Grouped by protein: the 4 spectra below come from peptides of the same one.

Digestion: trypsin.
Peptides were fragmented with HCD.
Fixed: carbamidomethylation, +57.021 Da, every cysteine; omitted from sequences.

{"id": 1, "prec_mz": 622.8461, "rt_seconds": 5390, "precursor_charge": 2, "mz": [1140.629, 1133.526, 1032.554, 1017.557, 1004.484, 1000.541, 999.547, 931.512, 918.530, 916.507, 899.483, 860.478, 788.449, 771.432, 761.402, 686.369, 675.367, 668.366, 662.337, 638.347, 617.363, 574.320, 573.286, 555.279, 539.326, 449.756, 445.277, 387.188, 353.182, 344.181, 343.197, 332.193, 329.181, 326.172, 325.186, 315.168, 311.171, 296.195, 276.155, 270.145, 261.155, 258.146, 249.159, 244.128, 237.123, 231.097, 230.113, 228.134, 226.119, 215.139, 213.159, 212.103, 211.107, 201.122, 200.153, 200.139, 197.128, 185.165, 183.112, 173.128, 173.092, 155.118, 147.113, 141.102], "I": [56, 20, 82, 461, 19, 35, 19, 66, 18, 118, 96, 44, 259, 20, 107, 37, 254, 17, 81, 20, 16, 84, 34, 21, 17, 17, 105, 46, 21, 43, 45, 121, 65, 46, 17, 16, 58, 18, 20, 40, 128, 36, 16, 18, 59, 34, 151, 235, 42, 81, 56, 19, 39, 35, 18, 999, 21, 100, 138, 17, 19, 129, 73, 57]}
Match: NITQLTELANK, high
Ion assignments: y1+ = 147.11, int(IT-H2O) = 197.13, a2+ = 200.14, b2-NH3+ = 211.11, int(TQ-H2O) = 212.10, int(IT) = 215.14, b2+ = 228.13, int(TQ) = 230.11, int(TE) = 231.10, y2-NH3+ = 244.13, y2+ = 261.16, b3-H2O+ = 311.17, y3-NH3+ = 315.17, int(ITQ-H2O) = 325.19, int(LTE-H2O) = 326.17, b3+ = 329.18, y3+ = 332.19, int(ITQ) = 343.20, int(LTE) = 344.18, y4+ = 445.28, y8-H2O++ = 449.76, y5+ = 574.32, y6+ = 675.37, y7+ = 788.45, y8-NH3+ = 899.48, y8+ = 916.51, y9-H2O+ = 999.55, y9+ = 1017.56

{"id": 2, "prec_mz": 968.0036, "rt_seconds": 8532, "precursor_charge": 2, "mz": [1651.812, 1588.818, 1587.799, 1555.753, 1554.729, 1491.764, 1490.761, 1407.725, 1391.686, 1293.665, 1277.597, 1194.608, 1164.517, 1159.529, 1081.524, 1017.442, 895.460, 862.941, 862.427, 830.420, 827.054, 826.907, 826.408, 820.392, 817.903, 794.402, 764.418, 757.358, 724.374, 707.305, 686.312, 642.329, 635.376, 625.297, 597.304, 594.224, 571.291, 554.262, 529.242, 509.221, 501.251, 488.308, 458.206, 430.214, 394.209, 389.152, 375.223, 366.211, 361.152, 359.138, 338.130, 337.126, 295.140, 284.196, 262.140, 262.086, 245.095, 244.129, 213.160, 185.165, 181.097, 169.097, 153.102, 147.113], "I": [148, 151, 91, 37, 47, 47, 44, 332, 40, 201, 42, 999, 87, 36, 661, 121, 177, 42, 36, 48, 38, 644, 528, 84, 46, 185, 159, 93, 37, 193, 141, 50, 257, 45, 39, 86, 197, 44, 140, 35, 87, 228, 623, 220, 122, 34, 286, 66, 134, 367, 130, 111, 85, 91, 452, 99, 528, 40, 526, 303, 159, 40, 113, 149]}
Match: VLAPM[Oxidation]NVIDAMEFLIDK, high
Ion assignments: y1+ = 147.11, int(AP) = 169.10, a2+ = 185.17, b2+ = 213.16, y2-H2O+ = 244.13, int(PM[Oxidation]) = 245.10, int(M[Oxidation]N) = 262.09, y2+ = 262.14, b3+ = 284.20, int(PM[Oxidation]N) = 359.14, int(M[Oxidation]NV) = 361.15, y3+ = 375.22, int(PM[Oxidation]NV) = 458.21, y4+ = 488.31, int(PM[Oxidation]NVI) = 571.29, b6-NH3+ = 625.30, y5+ = 635.38, b6+ = 642.33, b7-NH3+ = 724.37, y6+ = 764.42, y14-NH3++ = 817.90, y14++ = 826.41, y14++ M+1 = 826.91, y7+ = 895.46, y9+ = 1081.52, y10+ = 1194.61, y11+ = 1293.67, y12+ = 1407.73, y13-CH4SO+ = 1490.76, y13-CH4SO+ M+1 = 1491.76, y14-CH4SO+ = 1587.80, y14+ = 1651.81

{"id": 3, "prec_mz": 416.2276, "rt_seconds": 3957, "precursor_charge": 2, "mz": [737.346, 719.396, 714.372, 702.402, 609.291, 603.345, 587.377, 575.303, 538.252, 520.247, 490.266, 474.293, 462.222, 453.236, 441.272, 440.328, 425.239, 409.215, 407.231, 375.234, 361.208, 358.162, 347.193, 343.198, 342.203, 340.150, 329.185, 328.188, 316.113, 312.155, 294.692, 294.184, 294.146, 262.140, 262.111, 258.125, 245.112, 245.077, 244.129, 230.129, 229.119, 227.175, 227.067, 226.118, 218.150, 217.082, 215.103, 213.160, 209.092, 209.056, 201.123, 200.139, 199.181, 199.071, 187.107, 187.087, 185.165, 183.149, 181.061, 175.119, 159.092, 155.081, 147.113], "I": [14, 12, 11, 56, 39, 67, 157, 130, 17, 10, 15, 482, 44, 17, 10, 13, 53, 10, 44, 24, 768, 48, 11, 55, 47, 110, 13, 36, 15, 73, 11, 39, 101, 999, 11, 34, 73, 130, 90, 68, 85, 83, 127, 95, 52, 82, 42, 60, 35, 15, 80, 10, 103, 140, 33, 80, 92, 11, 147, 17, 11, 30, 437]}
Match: EDLLVDK, high
Ion assignments: y1+ = 147.11, int(LV-CO) = 185.17, int(VD-CO) = 187.11, int(LL-CO) = 199.18, int(DL-CO) = 201.12, int(LV) = 213.16, int(VD) = 215.10, a2+ = 217.08, b2-H2O+ = 227.07, int(LL) = 227.18, int(DL) = 229.12, y2-H2O+ = 244.13, b2+ = 245.08, y2-NH3+ = 245.11, y2+ = 262.14, int(LVD) = 328.19, b3-H2O+ = 340.15, int(DLL) = 342.20, y3-H2O+ = 343.20, b3+ = 358.16, y3+ = 361.21, int(DLLV) = 441.27, b4-H2O+ = 453.24, y4+ = 474.29, y5+ = 587.38, y6+ = 702.40

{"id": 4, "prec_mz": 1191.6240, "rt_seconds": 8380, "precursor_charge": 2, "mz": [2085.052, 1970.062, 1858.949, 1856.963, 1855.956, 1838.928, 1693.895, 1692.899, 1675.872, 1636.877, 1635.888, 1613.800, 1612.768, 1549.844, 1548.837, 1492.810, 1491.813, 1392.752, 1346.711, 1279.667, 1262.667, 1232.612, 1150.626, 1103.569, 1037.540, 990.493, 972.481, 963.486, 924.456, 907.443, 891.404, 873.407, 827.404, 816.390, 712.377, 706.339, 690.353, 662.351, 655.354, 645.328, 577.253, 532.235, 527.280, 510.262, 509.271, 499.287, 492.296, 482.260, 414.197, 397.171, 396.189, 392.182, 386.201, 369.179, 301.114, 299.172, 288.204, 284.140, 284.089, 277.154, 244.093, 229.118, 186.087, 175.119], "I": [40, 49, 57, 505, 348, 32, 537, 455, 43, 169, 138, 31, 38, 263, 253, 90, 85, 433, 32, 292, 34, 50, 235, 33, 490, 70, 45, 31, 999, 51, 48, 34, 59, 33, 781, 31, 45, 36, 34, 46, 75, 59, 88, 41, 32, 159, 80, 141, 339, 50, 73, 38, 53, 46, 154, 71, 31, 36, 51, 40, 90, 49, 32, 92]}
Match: LGQDIYGSGVLEILPDGYGFLR, high
Ion assignments: y1+ = 175.12, int(GQ) = 186.09, int(DI) = 229.12, int(QD) = 244.09, int(IY) = 277.15, y2+ = 288.20, b3+ = 299.17, int(GQD) = 301.11, a4+ = 386.20, int(DIY) = 392.18, b4-H2O+ = 396.19, b4-NH3+ = 397.17, b4+ = 414.20, y4+ = 492.30, a5+ = 499.29, b5-H2O+ = 509.27, b5-NH3+ = 510.26, b5+ = 527.28, y5+ = 655.35, a6+ = 662.35, b6+ = 690.35, y6+ = 712.38, b8-H2O+ = 816.39, y7+ = 827.40, b9-H2O+ = 873.41, y8-NH3+ = 907.44, y8+ = 924.46, b10-H2O+ = 972.48, b10+ = 990.49, y9+ = 1037.54, b11+ = 1103.57, y10+ = 1150.63, b12+ = 1232.61, y11+ = 1279.67, y12+ = 1392.75, y13+ = 1491.81, y13+ M+1 = 1492.81, y14+ = 1548.84, y14+ M+1 = 1549.84, y15+ = 1635.89, y16-NH3+ = 1675.87, y16+ = 1692.90, y16+ M+1 = 1693.90, y17-NH3+ = 1838.93, y17+ = 1855.96, y17+ M+1 = 1856.96

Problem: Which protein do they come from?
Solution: Transcription termination factor Rho (rho, A0A1Z3NDS0, Bdellovibrio bacteriovorus).

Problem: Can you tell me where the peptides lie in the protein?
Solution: NITQLTELANK (157-167), LGQDIYGSGVLEILPDGYGFLR (192-213), EDLLVDK (512-518), VLAPMNVIDAMEFLIDK (530-546).

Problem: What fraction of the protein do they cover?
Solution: 57 of 564 residues (10%).